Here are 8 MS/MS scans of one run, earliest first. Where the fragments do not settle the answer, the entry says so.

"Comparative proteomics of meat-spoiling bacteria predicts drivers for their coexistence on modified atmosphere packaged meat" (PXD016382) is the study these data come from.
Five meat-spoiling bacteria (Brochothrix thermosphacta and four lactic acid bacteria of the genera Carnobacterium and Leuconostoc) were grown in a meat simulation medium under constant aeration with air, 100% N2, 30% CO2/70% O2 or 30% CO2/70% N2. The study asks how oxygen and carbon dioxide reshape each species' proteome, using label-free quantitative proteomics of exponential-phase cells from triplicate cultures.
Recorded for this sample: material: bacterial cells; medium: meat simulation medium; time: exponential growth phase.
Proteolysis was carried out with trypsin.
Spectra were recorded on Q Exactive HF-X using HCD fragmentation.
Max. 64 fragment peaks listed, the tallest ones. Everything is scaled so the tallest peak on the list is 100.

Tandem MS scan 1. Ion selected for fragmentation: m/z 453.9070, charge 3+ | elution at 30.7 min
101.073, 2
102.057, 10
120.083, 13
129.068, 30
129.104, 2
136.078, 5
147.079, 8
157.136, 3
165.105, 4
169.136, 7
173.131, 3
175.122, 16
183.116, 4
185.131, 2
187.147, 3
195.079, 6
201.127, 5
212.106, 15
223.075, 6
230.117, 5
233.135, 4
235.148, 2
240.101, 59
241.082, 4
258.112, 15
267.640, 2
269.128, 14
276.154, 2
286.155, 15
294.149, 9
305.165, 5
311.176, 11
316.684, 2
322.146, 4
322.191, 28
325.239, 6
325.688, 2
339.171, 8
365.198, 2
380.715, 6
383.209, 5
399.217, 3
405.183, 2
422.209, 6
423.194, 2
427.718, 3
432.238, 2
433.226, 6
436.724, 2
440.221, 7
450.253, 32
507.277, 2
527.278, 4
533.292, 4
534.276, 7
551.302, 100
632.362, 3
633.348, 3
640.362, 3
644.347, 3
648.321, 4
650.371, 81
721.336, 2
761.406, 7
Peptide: FQQDTVLQHSR isolated at M+1
Certainty: 30%
Alternative assignments: none close
Interpreted peaks:
101.073, 2 <n/a>
102.057, 10 <n/a>
120.083, 13 <imm. F>
129.068, 30 <n/a>
129.104, 2 <n/a>
136.078, 5 <n/a>
147.079, 8 <n/a>
157.136, 3 <n/a>
165.105, 4 <n/a>
169.136, 7 <n/a>
173.131, 3 <n/a>
175.122, 16 <y1>
183.116, 4 <n/a>
185.131, 2 <n/a>
187.147, 3 <n/a>
195.079, 6 <n/a>
201.127, 5 <n/a>
212.106, 15 <n/a>
223.075, 6 <n/a>
230.117, 5 <n/a>
233.135, 4 <n/a>
235.148, 2 <n/a>
240.101, 59 <n/a>
241.082, 4 <n/a>
258.112, 15 <n/a>
267.640, 2 <n/a>
269.128, 14 <n/a>
276.154, 2 <n/a>
286.155, 15 <n/a>
294.149, 9 <n/a>
305.165, 5 <n/a>
311.176, 11 <n/a>
316.684, 2 <n/a>
322.146, 4 <n/a>
322.191, 28 <n/a>
325.239, 6 <n/a>
325.688, 2 <n/a>
339.171, 8 <n/a>
365.198, 2 <n/a>
380.715, 6 <n/a>
383.209, 5 <n/a>
399.217, 3 <y3>
405.183, 2 <n/a>
422.209, 6 <n/a>
423.194, 2 <n/a>
427.718, 3 <n/a>
432.238, 2 <n/a>
433.226, 6 <n/a>
436.724, 2 <n/a>
440.221, 7 <n/a>
450.253, 32 <n/a>
507.277, 2 <n/a>
527.278, 4 <y4>
533.292, 4 <n/a>
534.276, 7 <n/a>
551.302, 100 <n/a>
632.362, 3 <n/a>
633.348, 3 <n/a>
640.362, 3 <y5>
644.347, 3 <n/a>
648.321, 4 <n/a>
650.371, 81 <n/a>
721.336, 2 <n/a>
761.406, 7 <n/a>

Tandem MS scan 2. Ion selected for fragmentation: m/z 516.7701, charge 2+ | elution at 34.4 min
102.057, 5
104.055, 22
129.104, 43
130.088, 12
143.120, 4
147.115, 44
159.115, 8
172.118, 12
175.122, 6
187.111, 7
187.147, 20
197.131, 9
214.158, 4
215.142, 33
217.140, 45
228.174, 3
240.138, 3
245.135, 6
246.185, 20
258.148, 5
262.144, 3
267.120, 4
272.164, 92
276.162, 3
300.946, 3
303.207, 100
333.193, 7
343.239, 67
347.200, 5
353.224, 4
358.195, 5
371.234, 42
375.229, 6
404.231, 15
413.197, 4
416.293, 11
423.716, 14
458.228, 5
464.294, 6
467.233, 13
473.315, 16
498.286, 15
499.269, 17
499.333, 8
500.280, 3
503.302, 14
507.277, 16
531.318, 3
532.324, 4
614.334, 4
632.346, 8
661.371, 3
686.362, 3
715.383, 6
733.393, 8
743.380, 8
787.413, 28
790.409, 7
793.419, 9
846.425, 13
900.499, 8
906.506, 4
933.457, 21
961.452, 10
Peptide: VSMT[Dehydrated]EVAGTR
Certainty: 75%
Alternative assignments: none close
Interpreted peaks:
102.057, 5 <imm. E>
104.055, 22 <imm. M>
129.104, 43 <n/a>
130.088, 12 <n/a>
143.120, 4 <n/a>
147.115, 44 <n/a>
159.115, 8 <a2>
172.118, 12 <n/a>
175.122, 6 <y1>
187.111, 7 <b2>
187.147, 20 <n/a>
197.131, 9 <n/a>
214.158, 4 <n/a>
215.142, 33 <n/a>
217.140, 45 <n/a>
228.174, 3 <n/a>
240.138, 3 <n/a>
245.135, 6 <n/a>
246.185, 20 <n/a>
258.148, 5 <n/a>
262.144, 3 <n/a>
267.120, 4 <n/a>
272.164, 92 <n/a>
276.162, 3 <n/a>
300.946, 3 <n/a>
303.207, 100 <n/a>
333.193, 7 <y3>
343.239, 67 <n/a>
347.200, 5 <n/a>
353.224, 4 <n/a>
358.195, 5 <y7++>
371.234, 42 <n/a>
375.229, 6 <n/a>
404.231, 15 <y4>
413.197, 4 <n/a>
416.293, 11 <n/a>
423.716, 14 <y8++>
458.228, 5 <y9-H2O++>
464.294, 6 <n/a>
467.233, 13 <y9++>
473.315, 16 <n/a>
498.286, 15 <n/a>
499.269, 17 <n/a>
499.333, 8 <n/a>
500.280, 3 <n/a>
503.302, 14 <y5>
507.277, 16 <n/a>
531.318, 3 <n/a>
532.324, 4 <n/a>
614.334, 4 <y6-H2O>
632.346, 8 <y6>
661.371, 3 <n/a>
686.362, 3 <n/a>
715.383, 6 <y7>
733.393, 8 <n/a>
743.380, 8 <n/a>
787.413, 28 <n/a>
790.409, 7 <n/a>
793.419, 9 <n/a>
846.425, 13 <y8>
900.499, 8 <n/a>
906.506, 4 <n/a>
933.457, 21 <y9>
961.452, 10 <n/a>

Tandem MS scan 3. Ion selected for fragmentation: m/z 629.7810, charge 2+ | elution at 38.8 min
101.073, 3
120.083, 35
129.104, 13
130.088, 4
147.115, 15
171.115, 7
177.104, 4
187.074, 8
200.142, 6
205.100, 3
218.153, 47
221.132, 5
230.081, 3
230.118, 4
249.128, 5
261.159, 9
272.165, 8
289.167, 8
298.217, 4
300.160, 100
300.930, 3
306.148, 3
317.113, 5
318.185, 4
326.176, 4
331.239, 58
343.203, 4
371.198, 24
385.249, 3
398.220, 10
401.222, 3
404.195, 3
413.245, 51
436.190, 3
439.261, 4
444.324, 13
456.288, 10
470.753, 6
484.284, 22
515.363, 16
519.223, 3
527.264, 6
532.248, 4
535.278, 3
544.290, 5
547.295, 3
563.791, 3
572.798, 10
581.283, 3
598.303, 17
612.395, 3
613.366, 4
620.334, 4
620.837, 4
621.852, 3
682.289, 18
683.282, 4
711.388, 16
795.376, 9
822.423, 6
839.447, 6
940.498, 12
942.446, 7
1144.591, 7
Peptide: SN[Deamidated]NFIYDDNR
Certainty: 65%
Alternative assignments: SNN[Deamidated]FIYDDNR, 15%
Too few site-determining ions to place the modification firmly.
Interpreted peaks for the leading candidate:
101.073, 3 <n/a>
120.083, 35 <imm. F>
129.104, 13 <n/a>
130.088, 4 <n/a>
147.115, 15 <n/a>
171.115, 7 <n/a>
177.104, 4 <n/a>
187.074, 8 <n/a>
200.142, 6 <n/a>
205.100, 3 <n/a>
218.153, 47 <n/a>
221.132, 5 <n/a>
230.081, 3 <n/a>
230.118, 4 <n/a>
249.128, 5 <n/a>
261.159, 9 <n/a>
272.165, 8 <n/a>
289.167, 8 <y2>
298.217, 4 <n/a>
300.160, 100 <n/a>
300.930, 3 <n/a>
306.148, 3 <n/a>
317.113, 5 <b3>
318.185, 4 <n/a>
326.176, 4 <n/a>
331.239, 58 <n/a>
343.203, 4 <n/a>
371.198, 24 <n/a>
385.249, 3 <n/a>
398.220, 10 <n/a>
401.222, 3 <n/a>
404.195, 3 <y3>
413.245, 51 <n/a>
436.190, 3 <n/a>
439.261, 4 <n/a>
444.324, 13 <n/a>
456.288, 10 <n/a>
470.753, 6 <n/a>
484.284, 22 <n/a>
515.363, 16 <n/a>
519.223, 3 <y4>
527.264, 6 <n/a>
532.248, 4 <n/a>
535.278, 3 <n/a>
544.290, 5 <n/a>
547.295, 3 <n/a>
563.791, 3 <n/a>
572.798, 10 <n/a>
581.283, 3 <n/a>
598.303, 17 <n/a>
612.395, 3 <n/a>
613.366, 4 <n/a>
620.334, 4 <n/a>
620.837, 4 <n/a>
621.852, 3 <n/a>
682.289, 18 <y5>
683.282, 4 <n/a>
711.388, 16 <n/a>
795.376, 9 <y6>
822.423, 6 <n/a>
839.447, 6 <n/a>
940.498, 12 <n/a>
942.446, 7 <y7>
1144.591, 7 <n/a>

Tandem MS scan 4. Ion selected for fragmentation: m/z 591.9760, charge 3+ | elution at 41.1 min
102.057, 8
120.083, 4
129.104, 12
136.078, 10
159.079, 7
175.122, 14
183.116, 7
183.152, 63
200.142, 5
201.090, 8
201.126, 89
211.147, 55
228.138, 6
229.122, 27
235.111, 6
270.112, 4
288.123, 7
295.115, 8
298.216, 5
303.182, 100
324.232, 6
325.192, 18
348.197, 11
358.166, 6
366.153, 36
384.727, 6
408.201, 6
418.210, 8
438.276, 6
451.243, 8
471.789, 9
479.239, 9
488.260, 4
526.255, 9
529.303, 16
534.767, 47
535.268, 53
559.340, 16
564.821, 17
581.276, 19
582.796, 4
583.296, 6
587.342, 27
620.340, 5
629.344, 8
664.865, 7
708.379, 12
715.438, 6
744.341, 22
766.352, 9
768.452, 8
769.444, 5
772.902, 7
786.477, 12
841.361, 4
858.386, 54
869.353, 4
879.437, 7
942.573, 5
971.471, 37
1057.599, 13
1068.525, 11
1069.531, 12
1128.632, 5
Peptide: DLESAEAN[Deamidated]GVAKPMLAR isolated at M+1
Certainty: 85%
Alternative assignments: none close
Interpreted peaks:
102.057, 8 <imm. E>
120.083, 4 <n/a>
129.104, 12 <n/a>
136.078, 10 <n/a>
159.079, 7 <n/a>
175.122, 14 <y1>
183.116, 7 <n/a>
183.152, 63 <n/a>
200.142, 5 <n/a>
201.090, 8 <n/a>
201.126, 89 <a2>
211.147, 55 <n/a>
228.138, 6 <internal GVA>
229.122, 27 <b2>
235.111, 6 <n/a>
270.112, 4 <internal ESA-H2O>
288.123, 7 <internal ESA>
295.115, 8 <n/a>
298.216, 5 <n/a>
303.182, 100 <n/a>
324.232, 6 <n/a>
325.192, 18 <n/a>
348.197, 11 <n/a>
358.166, 6 <b3>
366.153, 36 <n/a>
384.727, 6 <n/a>
408.201, 6 <n/a>
418.210, 8 <n/a>
438.276, 6 <n/a>
451.243, 8 <n/a>
471.789, 9 <y9++>
479.239, 9 <n/a>
488.260, 4 <n/a>
526.255, 9 <n/a>
529.303, 16 <y10++>
534.767, 47 <n/a>
535.268, 53 <n/a>
559.340, 16 <n/a>
564.821, 17 <y11++>
581.276, 19 <n/a>
582.796, 4 <n/a>
583.296, 6 <n/a>
587.342, 27 <y5>
620.340, 5 <y12-H2O++>
629.344, 8 <y12++>
664.865, 7 <y13++>
708.379, 12 <y14++>
715.438, 6 <y6>
744.341, 22 <n/a>
766.352, 9 <n/a>
768.452, 8 <n/a>
769.444, 5 <y7-NH3>
772.902, 7 <y15++>
786.477, 12 <y7>
841.361, 4 <n/a>
858.386, 54 <n/a>
869.353, 4 <n/a>
879.437, 7 <n/a>
942.573, 5 <y9>
971.471, 37 <n/a>
1057.599, 13 <y10>
1068.525, 11 <n/a>
1069.531, 12 <n/a>
1128.632, 5 <y11>

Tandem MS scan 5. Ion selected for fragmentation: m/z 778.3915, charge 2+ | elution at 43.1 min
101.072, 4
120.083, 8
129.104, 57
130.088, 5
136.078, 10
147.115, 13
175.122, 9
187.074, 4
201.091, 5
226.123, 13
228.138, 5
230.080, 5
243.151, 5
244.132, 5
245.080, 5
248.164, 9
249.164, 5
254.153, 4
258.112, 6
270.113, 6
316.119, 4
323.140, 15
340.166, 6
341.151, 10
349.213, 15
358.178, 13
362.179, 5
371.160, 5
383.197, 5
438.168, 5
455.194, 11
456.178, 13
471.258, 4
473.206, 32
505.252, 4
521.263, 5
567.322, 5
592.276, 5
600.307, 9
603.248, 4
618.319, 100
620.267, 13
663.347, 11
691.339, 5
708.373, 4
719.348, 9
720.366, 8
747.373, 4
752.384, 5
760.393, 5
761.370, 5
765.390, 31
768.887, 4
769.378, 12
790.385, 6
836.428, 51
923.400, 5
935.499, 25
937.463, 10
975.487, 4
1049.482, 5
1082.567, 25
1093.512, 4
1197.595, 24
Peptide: DNKDFVAFPGDTTK isolated at M+1
Certainty: 99%
Alternative assignments: none close
Interpreted peaks:
101.072, 4 <n/a>
120.083, 8 <imm. F>
129.104, 57 <y1-H2O>
130.088, 5 <y1-NH3>
136.078, 10 <n/a>
147.115, 13 <y1>
175.122, 9 <n/a>
187.074, 4 <n/a>
201.091, 5 <n/a>
226.123, 13 <n/a>
228.138, 5 <n/a>
230.080, 5 <b2>
243.151, 5 <internal NK>
244.132, 5 <internal KD>
245.080, 5 <n/a>
248.164, 9 <y2>
249.164, 5 <n/a>
254.153, 4 <n/a>
258.112, 6 <n/a>
270.113, 6 <internal PGD>
316.119, 4 <n/a>
323.140, 15 <n/a>
340.166, 6 <b3-H2O>
341.151, 10 <b3-NH3>
349.213, 15 <y3>
358.178, 13 <b3>
362.179, 5 <internal DFV>
371.160, 5 <internal PGDT>
383.197, 5 <y7++>
438.168, 5 <n/a>
455.194, 11 <b4-H2O>
456.178, 13 <b4-NH3>
471.258, 4 <n/a>
473.206, 32 <b4>
505.252, 4 <n/a>
521.263, 5 <y5>
567.322, 5 <n/a>
592.276, 5 <n/a>
600.307, 9 <y6-H2O>
603.248, 4 <b5-NH3>
618.319, 100 <y6>
620.267, 13 <n/a>
663.347, 11 <y12++>
691.339, 5 <n/a>
708.373, 4 <n/a>
719.348, 9 <b6>
720.366, 8 <y13++>
747.373, 4 <y7-H2O>
752.384, 5 <n/a>
760.393, 5 <n/a>
761.370, 5 <n/a>
765.390, 31 <y7>
768.887, 4 <p-H2O++>
769.378, 12 <p-NH3++>
790.385, 6 <b7>
836.428, 51 <y8>
923.400, 5 <n/a>
935.499, 25 <y9>
937.463, 10 <b8>
975.487, 4 <n/a>
1049.482, 5 <n/a>
1082.567, 25 <y10>
1093.512, 4 <n/a>
1197.595, 24 <y11>

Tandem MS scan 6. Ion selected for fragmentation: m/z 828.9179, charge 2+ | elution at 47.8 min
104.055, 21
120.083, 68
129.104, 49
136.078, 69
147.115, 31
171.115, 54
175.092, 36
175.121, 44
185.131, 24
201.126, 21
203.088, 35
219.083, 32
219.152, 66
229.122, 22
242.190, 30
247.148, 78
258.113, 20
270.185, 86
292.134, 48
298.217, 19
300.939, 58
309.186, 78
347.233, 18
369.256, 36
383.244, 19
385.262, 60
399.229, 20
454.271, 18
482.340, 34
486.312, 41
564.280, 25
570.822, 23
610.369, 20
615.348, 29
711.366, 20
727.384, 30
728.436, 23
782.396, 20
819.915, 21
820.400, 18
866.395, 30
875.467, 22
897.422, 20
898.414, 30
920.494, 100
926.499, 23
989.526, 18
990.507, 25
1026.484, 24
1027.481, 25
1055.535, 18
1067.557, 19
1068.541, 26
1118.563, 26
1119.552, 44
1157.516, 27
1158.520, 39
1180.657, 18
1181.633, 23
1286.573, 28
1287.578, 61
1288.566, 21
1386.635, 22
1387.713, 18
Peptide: VFYQEN[Deamidated]M[Oxidation]IETPLR
Certainty: 70%
Alternative assignments: VFYQENM[Oxidation]IETPLR isolated at M+1, 25%
The extra dalton could be deamidation or an isotope peak.
Interpreted peaks for the leading candidate:
104.055, 21 <imm. M>
120.083, 68 <imm. F>
129.104, 49 <n/a>
136.078, 69 <imm. Y>
147.115, 31 <n/a>
171.115, 54 <n/a>
175.092, 36 <n/a>
175.121, 44 <y1>
185.131, 24 <n/a>
201.126, 21 <n/a>
203.088, 35 <n/a>
219.083, 32 <n/a>
219.152, 66 <a2>
229.122, 22 <n/a>
242.190, 30 <n/a>
247.148, 78 <b2>
258.113, 20 <n/a>
270.185, 86 <n/a>
292.134, 48 <n/a>
298.217, 19 <n/a>
300.939, 58 <n/a>
309.186, 78 <n/a>
347.233, 18 <n/a>
369.256, 36 <n/a>
383.244, 19 <n/a>
385.262, 60 <y3>
399.229, 20 <n/a>
454.271, 18 <n/a>
482.340, 34 <n/a>
486.312, 41 <y4>
564.280, 25 <n/a>
570.822, 23 <n/a>
610.369, 20 <n/a>
615.348, 29 <y5>
711.366, 20 <n/a>
727.384, 30 <n/a>
728.436, 23 <y6>
782.396, 20 <n/a>
819.915, 21 <n/a>
820.400, 18 <p-NH3++>
866.395, 30 <n/a>
875.467, 22 <n/a>
897.422, 20 <n/a>
898.414, 30 <n/a>
920.494, 100 <n/a>
926.499, 23 <n/a>
989.526, 18 <n/a>
990.507, 25 <y8>
1026.484, 24 <n/a>
1027.481, 25 <n/a>
1055.535, 18 <n/a>
1067.557, 19 <n/a>
1068.541, 26 <n/a>
1118.563, 26 <n/a>
1119.552, 44 <y9>
1157.516, 27 <n/a>
1158.520, 39 <n/a>
1180.657, 18 <n/a>
1181.633, 23 <n/a>
1286.573, 28 <n/a>
1287.578, 61 <n/a>
1288.566, 21 <n/a>
1386.635, 22 <n/a>
1387.713, 18 <n/a>

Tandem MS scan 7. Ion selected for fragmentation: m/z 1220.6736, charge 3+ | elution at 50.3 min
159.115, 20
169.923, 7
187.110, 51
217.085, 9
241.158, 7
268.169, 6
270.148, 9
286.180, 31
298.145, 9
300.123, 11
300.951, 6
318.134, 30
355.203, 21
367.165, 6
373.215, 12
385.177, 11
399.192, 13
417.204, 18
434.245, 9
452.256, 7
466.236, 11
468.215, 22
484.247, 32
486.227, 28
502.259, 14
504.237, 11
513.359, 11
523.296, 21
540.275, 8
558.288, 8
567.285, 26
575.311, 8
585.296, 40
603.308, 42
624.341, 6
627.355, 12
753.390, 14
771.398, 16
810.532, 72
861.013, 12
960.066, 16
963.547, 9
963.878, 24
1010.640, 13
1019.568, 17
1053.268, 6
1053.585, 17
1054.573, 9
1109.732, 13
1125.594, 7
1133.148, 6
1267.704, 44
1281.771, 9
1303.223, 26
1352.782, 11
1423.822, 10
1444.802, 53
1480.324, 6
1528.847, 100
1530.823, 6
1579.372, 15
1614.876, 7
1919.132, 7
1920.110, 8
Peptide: SVVSETPAPSVAPTASASTPTPTVAAGDVTVPVTPIRK isolated at M+1
Certainty: 90%
Alternative assignments: none close
Interpreted peaks:
159.115, 20 <a2>
169.923, 7 <n/a>
187.110, 51 <b2>
217.085, 9 <internal SE>
241.158, 7 <n/a>
268.169, 6 <b3-H2O>
270.148, 9 <internal TPA>
286.180, 31 <b3>
298.145, 9 <n/a>
300.123, 11 <internal SET-H2O>
300.951, 6 <n/a>
318.134, 30 <internal SET>
355.203, 21 <b4-H2O>
367.165, 6 <n/a>
373.215, 12 <b4>
385.177, 11 <n/a>
399.192, 13 <internal ETPA>
417.204, 18 <internal VSET>
434.245, 9 <n/a>
452.256, 7 <internal PAPSV>
466.236, 11 <n/a>
468.215, 22 <n/a>
484.247, 32 <b5-H2O>
486.227, 28 <n/a>
502.259, 14 <b5>
504.237, 11 <n/a>
513.359, 11 <y4>
523.296, 21 <internal PAPSVA>
540.275, 8 <n/a>
558.288, 8 <n/a>
567.285, 26 <n/a>
575.311, 8 <a6>
585.296, 40 <b6-H2O>
603.308, 42 <b6>
624.341, 6 <n/a>
627.355, 12 <n/a>
753.390, 14 <b8-H2O>
771.398, 16 <b8>
810.532, 72 <y7>
861.013, 12 <y17++>
960.066, 16 <y19++>
963.547, 9 <n/a>
963.878, 24 <n/a>
1010.640, 13 <y9>
1019.568, 17 <n/a>
1053.268, 6 <n/a>
1053.585, 17 <n/a>
1054.573, 9 <b11>
1109.732, 13 <y10>
1125.594, 7 <b12>
1133.148, 6 <y23++>
1267.704, 44 <y26++>
1281.771, 9 <y12>
1303.223, 26 <y27++>
1352.782, 11 <y13>
1423.822, 10 <y14>
1444.802, 53 <y30++>
1480.324, 6 <y31++>
1528.847, 100 <y32++>
1530.823, 6 <n/a>
1579.372, 15 <y33++>
1614.876, 7 <n/a>
1919.132, 7 <y19>
1920.110, 8 <n/a>

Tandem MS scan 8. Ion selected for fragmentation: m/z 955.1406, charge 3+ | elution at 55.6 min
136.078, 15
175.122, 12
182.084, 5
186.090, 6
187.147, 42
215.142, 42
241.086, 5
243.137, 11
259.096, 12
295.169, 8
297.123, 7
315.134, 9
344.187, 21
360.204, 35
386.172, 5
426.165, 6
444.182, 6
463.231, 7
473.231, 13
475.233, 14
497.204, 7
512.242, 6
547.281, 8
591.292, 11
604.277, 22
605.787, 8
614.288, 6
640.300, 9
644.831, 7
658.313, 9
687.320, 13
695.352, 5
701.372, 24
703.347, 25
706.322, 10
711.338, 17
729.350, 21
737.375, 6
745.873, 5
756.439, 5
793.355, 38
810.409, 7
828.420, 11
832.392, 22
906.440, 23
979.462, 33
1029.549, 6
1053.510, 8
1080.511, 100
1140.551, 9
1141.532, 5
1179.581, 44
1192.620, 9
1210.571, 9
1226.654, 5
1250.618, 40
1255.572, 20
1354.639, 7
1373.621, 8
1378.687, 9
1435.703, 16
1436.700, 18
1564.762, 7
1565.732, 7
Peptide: LATNKVEC[Carbamidomethyl]LYNTTVDSFISDQSNSR isolated at M+1
Certainty: 95%
Alternative assignments: none close
Interpreted peaks:
136.078, 15 <imm. Y>
175.122, 12 <y1>
182.084, 5 <n/a>
186.090, 6 <n/a>
187.147, 42 <n/a>
215.142, 42 <n/a>
241.086, 5 <n/a>
243.137, 11 <n/a>
259.096, 12 <n/a>
295.169, 8 <n/a>
297.123, 7 <n/a>
315.134, 9 <n/a>
344.187, 21 <n/a>
360.204, 35 <n/a>
386.172, 5 <n/a>
426.165, 6 <n/a>
444.182, 6 <n/a>
463.231, 7 <y4>
473.231, 13 <n/a>
475.233, 14 <n/a>
497.204, 7 <n/a>
512.242, 6 <n/a>
547.281, 8 <n/a>
591.292, 11 <y5>
604.277, 22 <n/a>
605.787, 8 <n/a>
614.288, 6 <n/a>
640.300, 9 <n/a>
644.831, 7 <b11-H2O++>
658.313, 9 <n/a>
687.320, 13 <n/a>
695.352, 5 <b12-H2O++>
701.372, 24 <n/a>
703.347, 25 <n/a>
706.322, 10 <y6>
711.338, 17 <n/a>
729.350, 21 <n/a>
737.375, 6 <n/a>
745.873, 5 <b13-H2O++>
756.439, 5 <b7>
793.355, 38 <y7>
810.409, 7 <n/a>
828.420, 11 <n/a>
832.392, 22 <n/a>
906.440, 23 <y8>
979.462, 33 <n/a>
1029.549, 6 <b9>
1053.510, 8 <y9>
1080.511, 100 <n/a>
1140.551, 9 <y10>
1141.532, 5 <n/a>
1179.581, 44 <n/a>
1192.620, 9 <b10>
1210.571, 9 <n/a>
1226.654, 5 <n/a>
1250.618, 40 <n/a>
1255.572, 20 <y11>
1354.639, 7 <y12>
1373.621, 8 <n/a>
1378.687, 9 <n/a>
1435.703, 16 <n/a>
1436.700, 18 <n/a>
1564.762, 7 <n/a>
1565.732, 7 <n/a>